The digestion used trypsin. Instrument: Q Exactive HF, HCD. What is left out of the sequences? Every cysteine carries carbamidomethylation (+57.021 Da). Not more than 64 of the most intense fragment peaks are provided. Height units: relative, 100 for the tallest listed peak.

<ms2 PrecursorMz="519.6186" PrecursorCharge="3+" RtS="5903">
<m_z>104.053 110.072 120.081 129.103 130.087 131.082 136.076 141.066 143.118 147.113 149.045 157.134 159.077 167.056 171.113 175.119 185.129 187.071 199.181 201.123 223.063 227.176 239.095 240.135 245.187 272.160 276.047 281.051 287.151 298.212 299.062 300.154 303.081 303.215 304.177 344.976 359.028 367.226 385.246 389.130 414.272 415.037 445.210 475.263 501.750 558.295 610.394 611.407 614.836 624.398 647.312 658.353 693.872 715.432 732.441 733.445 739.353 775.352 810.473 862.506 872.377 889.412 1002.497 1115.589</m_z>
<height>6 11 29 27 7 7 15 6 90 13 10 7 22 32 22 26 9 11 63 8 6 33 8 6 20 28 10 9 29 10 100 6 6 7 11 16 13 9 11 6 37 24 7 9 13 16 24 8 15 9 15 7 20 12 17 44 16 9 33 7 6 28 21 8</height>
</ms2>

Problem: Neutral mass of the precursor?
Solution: (m/z − 1.00728) × 3 = 1555.834 Da.

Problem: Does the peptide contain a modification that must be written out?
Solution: None.

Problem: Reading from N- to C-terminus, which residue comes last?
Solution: Lysine, K.

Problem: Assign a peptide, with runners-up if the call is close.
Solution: GISALLLNQGDGDRK
Reliability: very strong

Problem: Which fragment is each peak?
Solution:
143.118  a2
889.412  y8
272.160  internal-ISA
129.103  y1-H2O
171.113  b2
1002.497  y9
693.872  y13++
558.295  y10++
647.312  y6
614.836  y11++
501.750  y9++
147.113  y1
385.246  internal-ISAL
475.263  y4
1115.589  y10
303.215  y2
130.087  y1-NH3
445.210  y8++
240.135  b3-H2O
Likely co-fragmented peptide: LLAEPVPGIK, 2+, precursor 518.82. Ions: b2 227.176, b3 298.212, y4 414.272, y6 610.394, y8 810.473